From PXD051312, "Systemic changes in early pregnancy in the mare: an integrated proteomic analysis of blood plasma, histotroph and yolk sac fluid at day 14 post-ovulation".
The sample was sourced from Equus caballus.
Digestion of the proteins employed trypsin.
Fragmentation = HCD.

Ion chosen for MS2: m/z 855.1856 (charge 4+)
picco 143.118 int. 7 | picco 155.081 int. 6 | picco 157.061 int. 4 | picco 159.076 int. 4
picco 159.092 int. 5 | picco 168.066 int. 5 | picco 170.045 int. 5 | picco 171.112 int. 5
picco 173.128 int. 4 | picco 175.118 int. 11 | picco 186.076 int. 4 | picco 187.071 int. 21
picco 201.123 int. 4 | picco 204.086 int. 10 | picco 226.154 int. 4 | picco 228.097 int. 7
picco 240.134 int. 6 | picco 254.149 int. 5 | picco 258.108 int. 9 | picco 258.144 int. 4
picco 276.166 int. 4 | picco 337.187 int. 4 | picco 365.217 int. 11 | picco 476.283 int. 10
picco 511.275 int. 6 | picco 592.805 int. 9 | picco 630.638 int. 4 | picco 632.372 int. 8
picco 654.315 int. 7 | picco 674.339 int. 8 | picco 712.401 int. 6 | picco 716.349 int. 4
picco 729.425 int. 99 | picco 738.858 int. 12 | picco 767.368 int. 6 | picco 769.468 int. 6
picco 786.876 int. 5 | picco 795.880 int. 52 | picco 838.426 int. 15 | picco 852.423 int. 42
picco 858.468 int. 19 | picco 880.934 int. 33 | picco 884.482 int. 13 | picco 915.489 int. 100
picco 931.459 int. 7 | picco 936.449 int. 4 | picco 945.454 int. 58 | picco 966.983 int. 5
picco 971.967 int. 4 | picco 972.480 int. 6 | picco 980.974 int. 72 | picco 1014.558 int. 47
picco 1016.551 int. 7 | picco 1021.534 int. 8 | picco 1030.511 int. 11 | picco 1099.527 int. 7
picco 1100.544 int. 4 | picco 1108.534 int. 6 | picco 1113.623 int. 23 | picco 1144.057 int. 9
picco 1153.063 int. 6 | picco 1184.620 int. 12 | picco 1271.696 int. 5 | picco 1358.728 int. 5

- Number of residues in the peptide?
  Number of residues: 33.

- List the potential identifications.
  #1 GRILTVEDHYYEGGIGEAVSSAVVGEPGVTVTR	0.99

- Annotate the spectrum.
  y9 (915.489) | y7 (729.425) | b18^2 (980.974) | b17^2 (945.454) | b14^2 (795.880) | y10 (1014.558) | b15^2 (852.423) | b16^2 (880.934) | y11 (1113.623) | internal EG (187.071) | y8 (858.468) | b8 (884.482) | b12^2 (738.858) | y7^2 (365.217) | y1 (175.118) | b19^2 (1030.511) | y4 (476.283) | b22-H2O^2 (1144.057) | b10^2 (592.805) | internal GEA (258.108) | b9 (1021.534) | y6 (632.372) | b11^2 (674.339) | internal GI-CO (143.118) | b18^3 (654.315) | internal AVS-H2O (240.134) | y7-NH3 (712.401) | internal PG (155.081) | b13^2 (767.368) | b9^2 (511.275) | b21-H2O^2 (1108.534) | b22^2 (1153.063) | internal GI (171.112) | internal PGV (254.149) | y14 (1358.728) | b14-H2O^2 (786.876) | y13 (1271.696) | y2 (276.166) | b20^3 (716.349) | b17^3 (630.638) | internal AVS (258.144) | b17-H2O^2 (936.449) | internal SA (159.076) | internal TV (201.123) | internal TV-CO (173.128) | b18-H2O^2 (971.967)